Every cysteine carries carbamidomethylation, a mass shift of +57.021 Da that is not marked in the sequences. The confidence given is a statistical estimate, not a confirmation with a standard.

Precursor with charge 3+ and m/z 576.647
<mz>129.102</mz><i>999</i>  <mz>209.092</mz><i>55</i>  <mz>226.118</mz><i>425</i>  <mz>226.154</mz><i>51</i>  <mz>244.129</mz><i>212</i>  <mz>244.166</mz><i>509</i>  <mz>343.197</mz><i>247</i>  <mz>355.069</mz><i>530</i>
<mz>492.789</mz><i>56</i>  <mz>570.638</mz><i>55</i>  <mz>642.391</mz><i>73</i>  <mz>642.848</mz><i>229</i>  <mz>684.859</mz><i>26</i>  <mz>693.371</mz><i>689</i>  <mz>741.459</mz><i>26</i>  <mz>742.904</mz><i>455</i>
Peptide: DKVTGQDDKVAQAKPK
Chance of being right: 0.90
Mods: none
Theoretical neutral mass: 1726.9214 Da
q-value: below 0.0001
From protein: Flagellar hook-length control protein FliK (fliK, Q88EU2)
Precursor neutral mass: 1726.919 Da
Order not fixed by the main ion series: D1-K2, G5-D7, D8-K9, A11-K14, P15-K16
Annotation:
129.102: y(1)-H2O
693.371: y(13)²⁺
244.166: y(2)
742.904: y(14)²⁺
226.118: b(2)-H2O
343.197: b(3)
642.848: y(12)²⁺
244.129: b(2)
642.391: y(6)
492.789: y(9)²⁺
570.638: precursor-H2O³⁺
226.154: y(2)-H2O
684.859: y(13)-NH3²⁺
741.459: y(7)

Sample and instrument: The sample comes from Pseudomonas putida KT2440. Recorded for this sample: strain: PaW85 (KT2440 isogenic); material: whole cells; genotype: truA deletion; medium: M9 glucose + casamino acids; time: mid-log phase. Protease: trypsin. Analysis was carried out on LTQ Orbitrap XL.